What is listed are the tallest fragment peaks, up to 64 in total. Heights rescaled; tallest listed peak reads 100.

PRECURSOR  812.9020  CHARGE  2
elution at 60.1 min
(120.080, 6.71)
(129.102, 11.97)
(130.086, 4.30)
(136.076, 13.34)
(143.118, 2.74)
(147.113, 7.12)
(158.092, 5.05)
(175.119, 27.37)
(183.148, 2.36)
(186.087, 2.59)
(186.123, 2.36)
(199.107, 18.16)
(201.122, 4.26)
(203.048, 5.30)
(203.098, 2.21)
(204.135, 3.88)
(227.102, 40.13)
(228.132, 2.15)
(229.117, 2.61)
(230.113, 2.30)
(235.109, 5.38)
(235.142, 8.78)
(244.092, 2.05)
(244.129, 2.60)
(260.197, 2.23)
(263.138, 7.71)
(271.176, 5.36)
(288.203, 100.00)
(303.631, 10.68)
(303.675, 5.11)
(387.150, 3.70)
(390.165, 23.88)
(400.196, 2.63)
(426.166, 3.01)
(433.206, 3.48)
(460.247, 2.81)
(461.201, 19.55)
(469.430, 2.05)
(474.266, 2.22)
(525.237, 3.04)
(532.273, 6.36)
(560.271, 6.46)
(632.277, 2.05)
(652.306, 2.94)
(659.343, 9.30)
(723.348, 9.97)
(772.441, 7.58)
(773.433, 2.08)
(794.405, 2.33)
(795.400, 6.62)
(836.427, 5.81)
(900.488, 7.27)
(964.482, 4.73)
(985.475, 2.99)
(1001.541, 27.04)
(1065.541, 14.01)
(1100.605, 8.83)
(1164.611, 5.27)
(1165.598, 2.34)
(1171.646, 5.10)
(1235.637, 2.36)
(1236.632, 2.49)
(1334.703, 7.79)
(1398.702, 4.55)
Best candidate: PEYAVTQLAQTTM(+15.99)R
Assignment confidence: very high
Modified residues: oxidation on M13
Calculated monoisotopic mass: 1623.7927 Da
Precursor error: -2.0 ppm
Share of listed intensity explained: 53%
Backbone bonds with an ion: 9 of 13
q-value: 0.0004
Protein match: Stomatin-like protein 2, mitochondrial (STOML2, Q9UJZ1)
Location: 122-135
Measured neutral mass: 1623.789 Da
Order taken from the database: P1-E2, Q10-M13
Explained peaks: 227.102 is b2, 175.119 is y1, 1001.541 is y9-64, 390.165 is b3, 461.201 is b4, 199.107 is a2, 1065.541 is y9, 136.076 is imm. Y, 723.348 is y6, 659.343 is y6-64, 1100.605 is y10-64, 1334.703 is y12-64, 900.488 is y8-64, 560.271 is b5, 532.273 is a5, 836.427 is y7, 1164.611 is y10, 1171.646 is y11-64, 158.092 is y1-17, 964.482 is y8, 1398.702 is y12, 433.206 is a4, 652.306 is y5, 460.247 is y4-64, 1236.632 is y11 isotope, 1235.637 is y11

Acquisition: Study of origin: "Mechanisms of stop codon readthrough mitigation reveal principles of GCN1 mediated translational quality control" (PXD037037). Organisms in this study: Caenorhabditis elegans and Homo sapiens. The protease used was trypsin. Setup: Q Exactive HF, HCD.